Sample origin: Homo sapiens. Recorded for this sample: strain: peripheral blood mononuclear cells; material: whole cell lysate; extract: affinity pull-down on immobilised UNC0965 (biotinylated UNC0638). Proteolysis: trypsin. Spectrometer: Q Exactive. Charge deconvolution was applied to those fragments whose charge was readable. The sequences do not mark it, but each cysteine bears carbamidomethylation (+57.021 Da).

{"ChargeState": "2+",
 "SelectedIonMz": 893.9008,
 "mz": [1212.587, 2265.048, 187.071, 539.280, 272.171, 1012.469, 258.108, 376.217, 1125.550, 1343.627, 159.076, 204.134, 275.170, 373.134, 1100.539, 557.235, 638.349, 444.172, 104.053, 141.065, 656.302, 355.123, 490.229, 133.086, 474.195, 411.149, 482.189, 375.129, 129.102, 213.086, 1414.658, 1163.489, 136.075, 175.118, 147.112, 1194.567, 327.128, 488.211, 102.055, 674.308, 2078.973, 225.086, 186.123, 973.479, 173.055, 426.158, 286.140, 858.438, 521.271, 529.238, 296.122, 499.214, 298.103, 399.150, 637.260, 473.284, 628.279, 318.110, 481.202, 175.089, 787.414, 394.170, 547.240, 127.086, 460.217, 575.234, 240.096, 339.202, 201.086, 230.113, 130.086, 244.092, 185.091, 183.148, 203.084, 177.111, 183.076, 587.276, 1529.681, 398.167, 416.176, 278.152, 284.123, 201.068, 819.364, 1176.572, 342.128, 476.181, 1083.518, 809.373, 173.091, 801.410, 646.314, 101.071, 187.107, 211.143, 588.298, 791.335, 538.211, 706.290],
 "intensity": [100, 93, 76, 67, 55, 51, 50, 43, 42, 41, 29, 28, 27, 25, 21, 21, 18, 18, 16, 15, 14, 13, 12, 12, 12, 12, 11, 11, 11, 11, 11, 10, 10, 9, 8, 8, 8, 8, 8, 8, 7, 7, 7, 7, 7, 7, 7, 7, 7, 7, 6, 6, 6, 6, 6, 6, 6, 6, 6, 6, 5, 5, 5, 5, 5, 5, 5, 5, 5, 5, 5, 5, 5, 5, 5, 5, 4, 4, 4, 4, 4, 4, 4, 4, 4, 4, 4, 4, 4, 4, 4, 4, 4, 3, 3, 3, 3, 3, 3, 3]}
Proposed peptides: {"GEADAMSLD[Dehydrated]GGYVYTAGK": 0.90}
Mods: dehydration on D9; Elemental formula: C77H115N19O28S; Calculated monoisotopic mass: 1785.7880 Da; Precursor error: -0.5 ppm; Share of listed intensity explained: 59%; Cleavages seen: 15 of 17; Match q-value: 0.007; Taxon: Homo sapiens
Peak annotations:
147.11	y1+
204.13	y2+
275.17	y3+
376.22	y4+
539.28	y5+
638.35	y6+
801.41	y7+
858.44	y8+
1012.47	y10+
1125.55	y11+
1212.59	y12+
1343.63	y13+
1414.66	y14+
1529.68	y15+
187.07	b2+
258.11	b3+
373.13	b4+
444.17	b5+
129.10	y1-H2O+
130.09	y1-NH3+
186.12	y2-H2O+
187.11	y2-NH3+
521.27	y5-H2O+
1194.57	y12-H2O+
240.10	b3-H2O+
355.12	b4-H2O+
426.16	b5-H2O+
159.08	a2+
230.11	a3+
416.18	a5+
173.09	internal TA
175.09	internal AM-CO
183.08	internal EA-H2O
201.09	internal EA
203.08	internal AM
318.11	internal DAM
375.13	internal D[Dehydrated]GGY
102.06	immonium E
104.05	immonium M
136.08	immonium Y